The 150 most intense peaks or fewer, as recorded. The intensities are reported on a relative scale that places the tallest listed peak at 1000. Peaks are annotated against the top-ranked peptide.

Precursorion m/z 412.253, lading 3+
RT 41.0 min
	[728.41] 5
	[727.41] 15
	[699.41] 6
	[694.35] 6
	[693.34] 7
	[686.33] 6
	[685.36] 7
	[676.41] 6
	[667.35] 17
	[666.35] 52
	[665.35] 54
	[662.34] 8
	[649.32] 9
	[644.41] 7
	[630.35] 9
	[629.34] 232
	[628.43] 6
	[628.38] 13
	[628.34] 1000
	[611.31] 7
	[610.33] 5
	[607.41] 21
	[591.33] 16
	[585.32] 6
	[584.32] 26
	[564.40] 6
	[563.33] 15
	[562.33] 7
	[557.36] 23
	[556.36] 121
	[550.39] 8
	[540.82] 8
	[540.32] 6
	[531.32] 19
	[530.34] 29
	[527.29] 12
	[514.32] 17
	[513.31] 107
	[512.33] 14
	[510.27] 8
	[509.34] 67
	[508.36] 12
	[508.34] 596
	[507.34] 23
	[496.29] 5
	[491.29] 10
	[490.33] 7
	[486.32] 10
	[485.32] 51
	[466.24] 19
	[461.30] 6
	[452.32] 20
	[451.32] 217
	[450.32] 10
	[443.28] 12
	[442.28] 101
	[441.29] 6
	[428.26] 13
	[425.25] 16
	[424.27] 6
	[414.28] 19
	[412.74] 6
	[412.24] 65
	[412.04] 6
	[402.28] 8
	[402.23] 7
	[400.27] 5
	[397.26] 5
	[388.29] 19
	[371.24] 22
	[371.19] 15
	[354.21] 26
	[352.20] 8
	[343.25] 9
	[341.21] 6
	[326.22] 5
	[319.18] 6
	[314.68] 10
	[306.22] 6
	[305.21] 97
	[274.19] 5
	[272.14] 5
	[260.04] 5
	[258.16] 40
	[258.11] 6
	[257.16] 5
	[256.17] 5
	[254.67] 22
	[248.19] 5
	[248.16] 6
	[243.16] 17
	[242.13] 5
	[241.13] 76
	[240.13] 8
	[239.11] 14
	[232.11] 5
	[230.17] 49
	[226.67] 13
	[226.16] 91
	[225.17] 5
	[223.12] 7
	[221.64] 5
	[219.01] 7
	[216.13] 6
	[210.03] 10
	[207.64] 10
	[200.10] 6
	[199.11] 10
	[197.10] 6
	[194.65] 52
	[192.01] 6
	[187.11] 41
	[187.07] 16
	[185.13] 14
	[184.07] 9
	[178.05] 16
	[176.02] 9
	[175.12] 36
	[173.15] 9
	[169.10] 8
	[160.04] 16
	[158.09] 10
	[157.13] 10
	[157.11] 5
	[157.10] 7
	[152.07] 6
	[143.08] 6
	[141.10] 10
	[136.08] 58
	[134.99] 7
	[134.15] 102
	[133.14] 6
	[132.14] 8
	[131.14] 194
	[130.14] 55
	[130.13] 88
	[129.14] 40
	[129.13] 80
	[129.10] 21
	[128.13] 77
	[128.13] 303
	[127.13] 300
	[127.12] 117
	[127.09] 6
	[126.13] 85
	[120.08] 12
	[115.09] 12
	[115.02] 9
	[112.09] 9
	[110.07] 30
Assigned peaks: 451.32: y1 | 226.16: y1++ | 508.34: y2 | 254.67: y2++ | 607.41: y3 | 258.16: b2 | 371.24: b3 | 442.28: b4 | 221.64: b4++ | 513.31: b5 | 257.16: b5++ | 628.34: b6 | 314.68: b6++ | 727.41: b7 | 490.33: y2-H2O | 241.13: b2-NH3 | 354.21: b3-NH3 | 424.27: b4-H2O | 425.25: b4-NH3 | 496.29: b5-NH3 | 248.16: b5-H2O++ | 610.33: b6-H2O | 611.31: b6-NH3 | 343.25: a3 | 414.28: a4 | 485.32: a5 | 699.41: a7 | 115.09: internal AA-CO | 129.10: internal VG-CO | 143.08: internal AA | 157.10: internal VG | 157.13: internal LA-CO | 185.13: internal LA | 187.07: internal AD | 256.17: internal LAA | 258.11: internal AAD | 371.19: internal LAAD | 112.09: Imm-R-NH3 | 305.21: intact tag | 126.13: reporter | 127.12: reporter | 127.13: reporter | 128.13: reporter | 128.13: reporter | 129.13: reporter | 129.14: reporter | 130.13: reporter | 130.14: reporter | 131.14: reporter | 132.14: reporter | 133.14: reporter | 134.15: reporter | 226.67: y1++ isotope | 242.13: b2-NH3 isotope | 306.22: intact tag isotope | 443.28: b4 isotope | 452.32: y1 isotope | 486.32: a5 isotope | 509.34: y2 isotope | 514.32: b5 isotope | 629.34: b6 isotope | 630.35: b6 2nd isotope | 728.41: b7 isotope
Proposed sequence: TRLAADVGK[+304.2071] (near certain, 99%)
Matched intensity: 78%; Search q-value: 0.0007; Order not shown by the fragments: T1-R2

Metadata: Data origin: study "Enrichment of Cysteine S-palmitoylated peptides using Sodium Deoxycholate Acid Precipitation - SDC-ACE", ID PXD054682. Species in the dataset: Acyrthosiphon pisum and Mus musculus. Digestion was done with trypsin. Tandem mass spectra were obtained by HCD.